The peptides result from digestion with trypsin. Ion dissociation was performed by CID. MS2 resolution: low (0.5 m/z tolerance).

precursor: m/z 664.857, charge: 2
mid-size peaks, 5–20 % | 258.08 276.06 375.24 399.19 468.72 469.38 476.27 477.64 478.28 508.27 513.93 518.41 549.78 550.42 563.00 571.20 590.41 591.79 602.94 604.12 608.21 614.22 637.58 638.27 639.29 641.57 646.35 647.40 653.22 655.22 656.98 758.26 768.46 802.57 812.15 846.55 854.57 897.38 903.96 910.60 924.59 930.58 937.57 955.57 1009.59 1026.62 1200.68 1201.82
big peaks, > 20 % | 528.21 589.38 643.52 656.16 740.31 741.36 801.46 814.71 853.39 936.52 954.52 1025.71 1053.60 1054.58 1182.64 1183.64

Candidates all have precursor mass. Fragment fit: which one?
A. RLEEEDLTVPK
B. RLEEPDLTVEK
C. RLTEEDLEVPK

B.

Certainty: secure
Ion assignments:
258.08  y2-H2O
276.06  y2
375.24  y3
399.19  b3
476.27  y4
528.21  b4
589.38  y5
590.41  y5 isotope
591.79  b10++
656.16  precursor-H2O++
740.31  b6
741.36  b6 isotope
801.46  y7
802.57  y7 isotope
853.39  b7
854.57  b7 isotope
930.58  y8
936.52  b8-H2O
937.57  b8-H2O isotope
954.52  b8
955.57  b8 isotope
1053.60  b9
1054.58  b9 isotope
1182.64  b10
1183.64  b10 isotope